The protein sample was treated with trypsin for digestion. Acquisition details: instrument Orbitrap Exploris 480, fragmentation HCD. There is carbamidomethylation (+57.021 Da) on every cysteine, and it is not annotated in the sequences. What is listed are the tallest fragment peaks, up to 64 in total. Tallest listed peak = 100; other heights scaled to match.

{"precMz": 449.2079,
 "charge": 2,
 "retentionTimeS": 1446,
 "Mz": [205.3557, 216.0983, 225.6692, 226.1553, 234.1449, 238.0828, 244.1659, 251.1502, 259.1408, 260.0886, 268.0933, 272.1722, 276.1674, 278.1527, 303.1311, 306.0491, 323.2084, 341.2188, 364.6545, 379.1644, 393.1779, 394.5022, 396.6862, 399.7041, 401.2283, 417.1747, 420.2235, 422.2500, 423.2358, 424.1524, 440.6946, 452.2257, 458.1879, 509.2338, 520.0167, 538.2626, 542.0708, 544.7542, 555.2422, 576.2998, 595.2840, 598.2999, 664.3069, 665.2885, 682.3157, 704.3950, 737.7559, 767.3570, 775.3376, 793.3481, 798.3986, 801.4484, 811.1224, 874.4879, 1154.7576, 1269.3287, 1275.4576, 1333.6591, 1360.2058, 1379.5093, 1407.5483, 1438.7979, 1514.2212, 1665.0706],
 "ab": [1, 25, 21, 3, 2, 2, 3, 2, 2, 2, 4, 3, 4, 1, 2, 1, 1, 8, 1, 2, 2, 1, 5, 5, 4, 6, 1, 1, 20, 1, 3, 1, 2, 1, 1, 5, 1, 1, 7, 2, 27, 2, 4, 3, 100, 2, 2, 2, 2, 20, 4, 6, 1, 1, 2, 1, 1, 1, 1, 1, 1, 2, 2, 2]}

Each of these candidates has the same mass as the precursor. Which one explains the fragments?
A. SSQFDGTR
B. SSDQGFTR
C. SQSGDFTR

The answer is C, SQSGDFTR. Count the b and y ions that match: 3 for A, 2 for B and 7 for C.

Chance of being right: 99%
Identified fragments: b(2)+ 216.10, y(2)-NH3+ 259.14, internal SGD 260.09, y(2)+ 276.17, b(3)+ 303.13, y(7)-H2O++ 396.69, y(3)+ 423.24, precursor-NH3++ 440.69, y(4)+ 538.26, y(5)+ 595.28, y(6)-H2O+ 664.31, y(6)-NH3+ 665.29, y(6)+ 682.32, y(7)-NH3+ 793.35